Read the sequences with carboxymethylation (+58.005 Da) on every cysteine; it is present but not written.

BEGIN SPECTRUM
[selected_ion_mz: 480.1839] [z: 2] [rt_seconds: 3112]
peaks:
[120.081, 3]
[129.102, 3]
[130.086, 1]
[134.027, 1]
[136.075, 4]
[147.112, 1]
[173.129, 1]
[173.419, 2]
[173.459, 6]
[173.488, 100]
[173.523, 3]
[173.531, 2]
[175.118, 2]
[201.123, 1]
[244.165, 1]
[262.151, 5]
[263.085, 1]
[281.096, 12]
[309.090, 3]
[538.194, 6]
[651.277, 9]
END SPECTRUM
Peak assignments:
mz,ion
175.118,y1
262.151,y2
538.194,y4
651.277,y5
309.090,b2
134.027,a1
281.096,a2
120.081,imm F
Shortlist:
1) CFLCDSR (prob. 0.98)
Modified residues: only the fixed ones
Molecular formula: C38H58N10O15S2
Explained intensity: 24%
Bonds covered: 4 of 6

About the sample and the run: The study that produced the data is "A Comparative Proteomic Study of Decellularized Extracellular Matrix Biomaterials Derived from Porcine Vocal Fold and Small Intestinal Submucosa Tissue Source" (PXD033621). The sample was prepared from Sus scrofa. Conditions of this sample: material: vocal fold; treatment: native (not decellularized). Proteins were subjected to digestion with trypsin. The instrument used was Orbitrap Fusion.